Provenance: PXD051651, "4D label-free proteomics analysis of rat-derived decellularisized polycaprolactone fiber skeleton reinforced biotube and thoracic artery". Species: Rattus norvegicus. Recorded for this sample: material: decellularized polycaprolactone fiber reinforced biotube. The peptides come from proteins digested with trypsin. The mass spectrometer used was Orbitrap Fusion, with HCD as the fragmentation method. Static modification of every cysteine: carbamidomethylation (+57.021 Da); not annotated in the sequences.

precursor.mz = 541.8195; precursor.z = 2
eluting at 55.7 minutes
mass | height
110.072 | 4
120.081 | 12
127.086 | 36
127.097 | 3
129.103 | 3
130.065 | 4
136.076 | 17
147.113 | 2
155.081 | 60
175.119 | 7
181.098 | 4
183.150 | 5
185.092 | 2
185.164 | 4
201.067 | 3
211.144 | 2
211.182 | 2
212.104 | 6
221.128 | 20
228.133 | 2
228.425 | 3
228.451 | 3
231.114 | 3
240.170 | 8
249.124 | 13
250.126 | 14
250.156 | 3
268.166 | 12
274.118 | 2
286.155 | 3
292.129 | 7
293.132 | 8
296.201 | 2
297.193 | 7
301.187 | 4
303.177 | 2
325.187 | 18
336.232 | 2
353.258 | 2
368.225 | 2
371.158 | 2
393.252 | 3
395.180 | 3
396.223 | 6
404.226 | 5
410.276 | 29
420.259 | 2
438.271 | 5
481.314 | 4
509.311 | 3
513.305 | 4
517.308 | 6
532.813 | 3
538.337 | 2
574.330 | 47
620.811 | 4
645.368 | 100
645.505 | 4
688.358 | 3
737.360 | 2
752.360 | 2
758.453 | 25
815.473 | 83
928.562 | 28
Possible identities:
1. GPLGIAGLTGAR (99%)
PTMs: none; Molecular formula: C47H83N15O14; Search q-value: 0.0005; Protein's organism: Rattus norvegicus; Specificity: one end was not made by the enzyme
Matched peaks: a2+ at 127.086 | b2+ at 155.081 | y1+ at 175.119 | int(PL-CO) at 183.150 | int(PL) at 211.144 | a3+ at 240.170 | b3-H2O+ at 250.156 | b3+ at 268.166 | y3-NH3+ at 286.155 | a4+ at 297.193 | y3+ at 303.177 | b4+ at 325.187 | y4+ at 404.226 | a5+ at 410.276 | b5-H2O+ at 420.259 | b5+ at 438.271 | a6+ at 481.314 | b6+ at 509.311 | y11++ at 513.305 | y5+ at 517.308 | precursor-H2O++ at 532.813 | y6+ at 574.330 | y7+ at 645.368 | y8+ at 758.453 | y9+ at 815.473 | y10+ at 928.562